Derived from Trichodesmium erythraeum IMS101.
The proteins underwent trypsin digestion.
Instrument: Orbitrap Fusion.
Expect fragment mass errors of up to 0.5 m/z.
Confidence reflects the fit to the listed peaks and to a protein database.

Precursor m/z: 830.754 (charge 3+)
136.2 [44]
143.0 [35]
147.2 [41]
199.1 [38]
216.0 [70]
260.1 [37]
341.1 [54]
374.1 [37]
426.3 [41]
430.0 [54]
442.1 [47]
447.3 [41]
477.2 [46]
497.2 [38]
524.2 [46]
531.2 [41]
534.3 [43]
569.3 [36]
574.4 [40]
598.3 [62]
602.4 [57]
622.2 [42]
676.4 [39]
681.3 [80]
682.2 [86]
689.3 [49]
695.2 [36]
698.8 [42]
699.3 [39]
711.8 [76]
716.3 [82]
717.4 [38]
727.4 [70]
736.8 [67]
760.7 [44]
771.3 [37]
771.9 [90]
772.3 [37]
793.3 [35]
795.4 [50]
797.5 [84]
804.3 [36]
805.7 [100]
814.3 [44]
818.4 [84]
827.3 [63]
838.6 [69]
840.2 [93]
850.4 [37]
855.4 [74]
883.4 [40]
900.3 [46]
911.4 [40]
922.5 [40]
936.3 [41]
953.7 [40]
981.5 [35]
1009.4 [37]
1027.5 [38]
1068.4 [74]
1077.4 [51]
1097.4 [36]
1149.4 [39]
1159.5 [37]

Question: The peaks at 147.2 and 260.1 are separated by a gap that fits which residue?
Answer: A difference of 112.9 is observed; it matches leucine or isoleucine (L/I), residue mass 113.1.

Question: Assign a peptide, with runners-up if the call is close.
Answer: SQTQIHNLSSSFNDLTDTAAVIK (confidence 0.99)

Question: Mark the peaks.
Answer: 147.2 y1+ | 216.0 b2+ | 260.1 y2+ | 430.0 y4+ | 602.4 y6+ | 695.2 b6+ | 818.4 y8+ | 922.5 b8+ | 1009.4 b9+

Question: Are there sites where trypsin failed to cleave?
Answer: None.

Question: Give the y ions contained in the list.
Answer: y1, y2, y4, y6 and y8.